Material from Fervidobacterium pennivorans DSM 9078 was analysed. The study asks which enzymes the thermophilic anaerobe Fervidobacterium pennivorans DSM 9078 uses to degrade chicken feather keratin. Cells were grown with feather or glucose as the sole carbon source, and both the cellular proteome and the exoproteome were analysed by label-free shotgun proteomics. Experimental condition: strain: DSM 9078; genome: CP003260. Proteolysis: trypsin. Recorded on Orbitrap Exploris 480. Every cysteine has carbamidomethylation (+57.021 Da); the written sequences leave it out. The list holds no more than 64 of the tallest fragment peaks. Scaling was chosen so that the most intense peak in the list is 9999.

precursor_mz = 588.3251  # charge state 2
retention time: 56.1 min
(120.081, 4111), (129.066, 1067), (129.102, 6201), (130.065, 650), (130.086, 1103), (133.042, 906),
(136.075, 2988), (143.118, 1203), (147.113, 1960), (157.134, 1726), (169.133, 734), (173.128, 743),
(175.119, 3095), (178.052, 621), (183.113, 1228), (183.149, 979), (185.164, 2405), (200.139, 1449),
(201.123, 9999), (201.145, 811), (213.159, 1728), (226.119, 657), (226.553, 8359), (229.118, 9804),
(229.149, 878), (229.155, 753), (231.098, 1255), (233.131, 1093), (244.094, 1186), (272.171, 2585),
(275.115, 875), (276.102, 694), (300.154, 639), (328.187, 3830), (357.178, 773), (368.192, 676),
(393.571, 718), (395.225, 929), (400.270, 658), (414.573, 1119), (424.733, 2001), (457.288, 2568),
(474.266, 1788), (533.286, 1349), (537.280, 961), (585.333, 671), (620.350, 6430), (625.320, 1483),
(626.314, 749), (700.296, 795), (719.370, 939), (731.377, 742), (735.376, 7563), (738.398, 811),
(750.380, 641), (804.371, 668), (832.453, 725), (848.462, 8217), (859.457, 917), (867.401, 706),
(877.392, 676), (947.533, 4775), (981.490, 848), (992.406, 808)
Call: DIVLDYGKPR
Confidence: 0.99
Other possibilities: n/a
Formula: C53H86N14O16
Calculated monoisotopic mass: 1174.6346 Da
Error: +0.9 ppm
Share of listed intensity explained: 55%
Protein: D-ribose pyranase (rbsD, H9U9W7)
Organism: Fervidobacterium pennivorans
Neutral mass: 1174.636 Da
Order not fixed by the main ion series: D1-I2
Fragment matches:
immonium Y: 136.075
y(1): 175.119
internal IV-CO: 185.164
a(2): 201.123
internal IV: 213.159
b(2): 229.118
y(2): 272.171
b(3): 328.187
y(6)++: 368.192
y(3): 400.270
y(7)++: 424.733
y(4): 457.288
y(8)++: 474.266
y(5): 620.350
b(6): 719.370
y(6): 735.376
y(7): 848.462
y(8): 947.533